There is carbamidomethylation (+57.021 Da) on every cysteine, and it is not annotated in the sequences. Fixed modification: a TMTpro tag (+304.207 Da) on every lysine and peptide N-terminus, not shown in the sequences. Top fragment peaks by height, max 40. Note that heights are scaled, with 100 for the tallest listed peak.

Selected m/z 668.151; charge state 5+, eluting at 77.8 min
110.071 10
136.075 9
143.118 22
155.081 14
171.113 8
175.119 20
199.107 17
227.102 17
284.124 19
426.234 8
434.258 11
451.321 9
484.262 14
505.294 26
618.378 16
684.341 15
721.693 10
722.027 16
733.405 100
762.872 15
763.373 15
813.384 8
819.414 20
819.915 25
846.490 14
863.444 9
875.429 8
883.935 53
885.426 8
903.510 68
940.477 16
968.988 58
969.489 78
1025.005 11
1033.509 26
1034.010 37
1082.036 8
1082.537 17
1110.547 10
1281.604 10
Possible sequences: {"EALDLGITGPEGIEISRPEELEAEATHR": 0.99}
Mods: only the fixed ones
Chemical formula: C137[13C]7H235N37[15N]2O51
Theoretical neutral mass: 3335.7170 Da
Cleavages seen: 19 of 27
Source protein: Dihydropyrimidinase-related protein 5 (DPYSL5, Q9BPU6)
Residues: 204-231
Organism: Homo sapiens
Neutral mass: 3335.719 Da
Assignments: immonium H at 110.071, int LG-CO at 143.118, int GP at 155.081, int LG at 171.113, y(1) at 175.119, int PE-CO at 199.107, int PE at 227.102, int GPE at 284.124, b(1) at 434.258, y(4) at 484.262, b(2) at 505.294, b(3) at 618.378, y(6) at 684.341, y(19)+++ at 721.693, y(19)+++ M+1 at 722.027, b(4) at 733.405, y(13)++ at 762.872, y(13)++ M+1 at 763.373, y(7) at 813.384, y(14)++ at 819.414, y(14)++ M+1 at 819.915, b(5) at 846.490, y(15)-NH3++ at 875.429, y(15)++ at 883.935, b(6) at 903.510, y(16)++ at 940.477, y(17)++ at 968.988, y(17)++ M+1 at 969.489, y(18)-NH3++ at 1025.005, y(18)++ at 1033.509, y(18)++ M+1 at 1034.010, y(19)++ at 1082.036, y(19)++ M+1 at 1082.537, y(20)++ at 1110.547, y(11) at 1281.604

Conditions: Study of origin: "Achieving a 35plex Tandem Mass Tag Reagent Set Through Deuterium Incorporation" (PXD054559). The sample comes from Homo sapiens. The protease here was trypsin. Method used for fragmentation: HCD.